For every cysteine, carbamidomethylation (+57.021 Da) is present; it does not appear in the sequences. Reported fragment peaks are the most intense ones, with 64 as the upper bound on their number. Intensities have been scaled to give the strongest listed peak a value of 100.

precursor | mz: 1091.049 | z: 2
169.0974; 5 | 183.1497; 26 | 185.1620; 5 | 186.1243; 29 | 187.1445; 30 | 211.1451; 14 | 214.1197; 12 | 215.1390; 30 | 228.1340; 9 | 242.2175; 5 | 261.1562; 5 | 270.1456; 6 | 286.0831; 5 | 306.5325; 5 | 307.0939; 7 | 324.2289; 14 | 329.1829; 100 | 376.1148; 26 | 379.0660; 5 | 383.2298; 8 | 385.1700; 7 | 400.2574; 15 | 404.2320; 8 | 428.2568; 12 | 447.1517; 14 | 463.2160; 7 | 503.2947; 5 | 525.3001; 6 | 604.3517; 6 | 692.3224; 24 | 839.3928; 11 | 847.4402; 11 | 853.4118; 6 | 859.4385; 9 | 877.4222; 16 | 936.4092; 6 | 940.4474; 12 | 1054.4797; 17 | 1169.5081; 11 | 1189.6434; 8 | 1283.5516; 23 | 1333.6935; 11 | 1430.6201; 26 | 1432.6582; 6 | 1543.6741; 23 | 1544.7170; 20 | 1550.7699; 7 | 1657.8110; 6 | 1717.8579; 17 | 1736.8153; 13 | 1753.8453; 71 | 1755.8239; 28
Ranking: {"TLNVPILFNDNTFTQDSNK": "near certain"}
Modified residues: none; Formula: C96H149N25O33; Matched intensity: 66%; Bond coverage: 13 of 18; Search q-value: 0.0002; Observed mass: 2180.083 Da; Termini: one end was not made by the enzyme; Residues whose order the peaks leave open: T1-L2, T14-Q15, D16-S17, N18-K19
Annotated peaks: 329.18 -> b3, 1753.85 -> y15, 215.14 -> b2, 187.14 -> a2, 186.12 -> internal NV-CO, 1430.62 -> y12, 183.15 -> internal PI-CO, 692.32 -> y6, 1283.55 -> y11, 1054.48 -> y9, 877.42 -> y15 2+, 400.26 -> a4, 211.15 -> internal PI, 324.23 -> internal PIL, 1736.82 -> y15-NH3, 214.12 -> internal NV, 428.26 -> b4, 940.45 -> y8, 1169.51 -> y10, 839.39 -> y7, 228.13 -> internal LN, 463.22 -> y4, 525.30 -> b5, 261.16 -> y2

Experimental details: Sample details: organism: Plasmodium falciparum; strain: NF54; extract: streptavidin pull-down of biotinylated proteins; method: nanoLC-MS/MS Orbitrap Exploris 480 DDA positive mode. Enzymatic digestion was performed using trypsin. Spectra were acquired by HCD fragmentation.